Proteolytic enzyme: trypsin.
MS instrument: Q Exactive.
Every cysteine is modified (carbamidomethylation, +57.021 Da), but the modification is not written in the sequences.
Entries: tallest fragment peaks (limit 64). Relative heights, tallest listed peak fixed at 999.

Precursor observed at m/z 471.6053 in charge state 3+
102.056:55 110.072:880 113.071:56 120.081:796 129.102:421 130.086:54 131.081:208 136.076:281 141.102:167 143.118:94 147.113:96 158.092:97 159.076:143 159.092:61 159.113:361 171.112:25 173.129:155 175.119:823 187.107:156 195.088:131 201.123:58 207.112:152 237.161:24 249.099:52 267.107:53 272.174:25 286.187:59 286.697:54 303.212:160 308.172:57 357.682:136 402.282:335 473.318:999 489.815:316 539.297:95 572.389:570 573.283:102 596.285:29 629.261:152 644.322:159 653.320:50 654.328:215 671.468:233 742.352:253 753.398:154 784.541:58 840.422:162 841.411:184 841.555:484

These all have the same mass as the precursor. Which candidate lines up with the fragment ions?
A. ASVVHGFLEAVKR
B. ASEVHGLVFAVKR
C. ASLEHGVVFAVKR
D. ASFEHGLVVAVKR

D

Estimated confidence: 99%
Marked peaks: y4 (473.318); Imm-H (110.072); y1 (175.119); Imm-F (120.081); y5 (572.389); y8 (841.555); y3 (402.282); y9++ (489.815); b7 (742.352); y6 (671.468); a2 (131.081); b8 (841.411); y2 (303.212); b6 (629.261); b2 (159.076); internal-HG (195.088); y1-NH3 (158.092); internal-GL-CO (143.118); y2-NH3 (286.187); y7 (784.541); internal-HGL (308.172); Imm-E (102.056); y5++ (286.697); internal-EH (267.107); internal-EH-H2O (249.099); internal-GL (171.112); y4++ (237.161)